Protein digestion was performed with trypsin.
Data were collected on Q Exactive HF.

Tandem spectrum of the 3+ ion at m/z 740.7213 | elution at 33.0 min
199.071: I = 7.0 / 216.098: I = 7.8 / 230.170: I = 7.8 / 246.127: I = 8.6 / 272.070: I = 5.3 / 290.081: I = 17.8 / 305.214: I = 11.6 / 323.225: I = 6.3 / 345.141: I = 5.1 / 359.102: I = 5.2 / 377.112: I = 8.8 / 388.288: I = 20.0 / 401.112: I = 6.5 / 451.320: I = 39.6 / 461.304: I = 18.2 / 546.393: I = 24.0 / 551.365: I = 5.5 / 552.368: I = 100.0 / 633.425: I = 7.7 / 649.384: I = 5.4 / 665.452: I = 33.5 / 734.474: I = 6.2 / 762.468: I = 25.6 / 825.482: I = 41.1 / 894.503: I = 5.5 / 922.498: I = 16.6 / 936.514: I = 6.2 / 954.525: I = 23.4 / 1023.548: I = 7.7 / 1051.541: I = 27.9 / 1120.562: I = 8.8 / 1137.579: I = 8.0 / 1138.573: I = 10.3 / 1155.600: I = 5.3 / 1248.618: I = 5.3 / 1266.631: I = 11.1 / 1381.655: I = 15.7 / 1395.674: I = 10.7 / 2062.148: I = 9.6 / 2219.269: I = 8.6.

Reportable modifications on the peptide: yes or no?
Yes, modified as follows: a TMTpro tag on K2, carbamidomethylation on C5, carbamidomethylation on C10 and a TMTpro tag on K13.

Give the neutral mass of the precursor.
Subtract 1.00728 from the m/z and multiply the result by 3: 2219.142 Da.

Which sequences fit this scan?
1. LK[TMTpro]SEC[Carbamidomethyl]ESQEC[Carbamidomethyl]ITK[TMTpro], probability 99%

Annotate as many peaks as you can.
y_2 = 552.368, y_4 = 825.482, y_1 = 451.320, y_3 = 665.452, b_6 = 1051.541, b_4 = 762.468, b_2 = 546.393, y_5 = 954.525, int(EC[Carbamidomethyl]) = 290.081, b_5 = 922.498, intact tag = 305.214, b_8 = 1266.631, b_9 = 1395.674, b_7 = 1138.573, int(SEC[Carbamidomethyl]) = 377.112, b_7-H2O = 1120.562, int(SQ) = 216.098, b_3 = 633.425, a_6 = 1023.548, y_5-H2O = 936.514, a_4 = 734.474, a_5 = 894.503, int(K[TMTpro]SE) = 649.384, b_8-H2O = 1248.618, int(EC[Carbamidomethyl]-H2O) = 272.070, int(SEC[Carbamidomethyl]-H2O) = 359.102, int(ESQ) = 345.141

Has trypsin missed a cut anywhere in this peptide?
The peptide has 1, after K2.

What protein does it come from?
LanC like glutathione S-transferase 2 (Lancl2, A0ABK0LJ32), residues 229 to 241 (shared; other genes: 1).